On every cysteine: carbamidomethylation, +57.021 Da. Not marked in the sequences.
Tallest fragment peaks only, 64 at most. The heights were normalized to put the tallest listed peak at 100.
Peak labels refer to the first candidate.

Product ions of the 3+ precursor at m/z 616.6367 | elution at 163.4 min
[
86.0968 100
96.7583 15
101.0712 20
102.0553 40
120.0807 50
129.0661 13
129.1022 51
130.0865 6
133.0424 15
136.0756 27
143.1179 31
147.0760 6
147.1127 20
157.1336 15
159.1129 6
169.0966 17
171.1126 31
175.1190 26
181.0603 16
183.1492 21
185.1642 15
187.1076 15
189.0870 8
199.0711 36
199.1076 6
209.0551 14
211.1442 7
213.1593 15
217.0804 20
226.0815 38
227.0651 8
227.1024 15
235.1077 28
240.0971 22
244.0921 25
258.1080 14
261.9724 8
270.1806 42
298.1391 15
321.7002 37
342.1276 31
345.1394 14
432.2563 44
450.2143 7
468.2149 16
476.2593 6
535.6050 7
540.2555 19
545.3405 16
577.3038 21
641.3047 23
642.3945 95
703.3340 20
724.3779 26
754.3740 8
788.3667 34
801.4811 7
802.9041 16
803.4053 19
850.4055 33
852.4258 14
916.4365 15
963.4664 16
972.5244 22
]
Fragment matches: imm L/I at 86.10 | a1 at 102.06 | imm C(cam) at 133.04 | imm Y at 136.08 | y1 at 175.12 | b2-H2O at 226.08 | b2-NH3 at 227.07 | b2 at 244.09 | y6++ at 321.70 | int(PED) at 342.13 | y4 at 432.26 | y14+++ at 535.61 | y5 at 545.34 | y6 at 642.39 | y13++ at 754.37 | y14++ at 802.90 | y14++ isotope at 803.41 | y9 at 972.52
Top candidate: ENPEDYKACVPLAVSR [90%]
Modifications: only the fixed ones; Molecular formula: C79H126N22O27S; Explained intensity: 40%; Backbone bonds with an ion: 7 of 15; Observed mass: 1846.888 Da

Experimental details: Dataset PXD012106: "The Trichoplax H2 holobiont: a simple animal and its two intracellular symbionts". Species: Trichoplax sp. H2. Sample conditions: material: whole animals. Proteolysis: trypsin. Mass spectrometer Q Exactive, fragmentation HCD.